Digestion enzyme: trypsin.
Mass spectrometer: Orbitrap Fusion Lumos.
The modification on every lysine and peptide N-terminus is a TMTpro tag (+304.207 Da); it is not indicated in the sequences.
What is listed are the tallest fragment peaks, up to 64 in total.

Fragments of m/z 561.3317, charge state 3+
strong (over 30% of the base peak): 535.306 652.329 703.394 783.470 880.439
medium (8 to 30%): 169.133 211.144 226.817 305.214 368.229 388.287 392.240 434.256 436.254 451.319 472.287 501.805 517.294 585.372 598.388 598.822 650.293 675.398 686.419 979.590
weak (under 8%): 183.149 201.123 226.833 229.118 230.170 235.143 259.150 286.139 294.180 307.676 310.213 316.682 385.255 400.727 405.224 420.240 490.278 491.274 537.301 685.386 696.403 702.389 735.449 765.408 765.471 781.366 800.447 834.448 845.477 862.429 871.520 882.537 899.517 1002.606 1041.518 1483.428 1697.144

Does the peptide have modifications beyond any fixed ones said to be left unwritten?
None.

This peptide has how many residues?
13 residues in total.

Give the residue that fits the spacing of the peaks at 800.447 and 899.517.
The gap amounts to 99.070; the matching residue is valine (V) at residue mass 99.068.

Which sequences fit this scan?
ETPAPVPTLSPLR (prob. 0.99)

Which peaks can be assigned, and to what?
703.39 -> b4, 783.47 -> y7, 535.31 -> b2, 305.21 -> intact tag, 686.42 -> y6, 392.24 -> y7(2+), 585.37 -> y5, 675.40 -> a4, 368.23 -> y3-NH3, 979.59 -> y9, 472.29 -> y4, 211.14 -> PL internal, 434.26 -> b1, 517.29 -> b2-H2O, 385.26 -> y3, 183.15 -> PL-CO internal, 882.54 -> y8, 899.52 -> b6, 685.39 -> b4-H2O, 871.52 -> a6, 201.12 -> LS internal, 294.18 -> PVP internal, 800.45 -> b5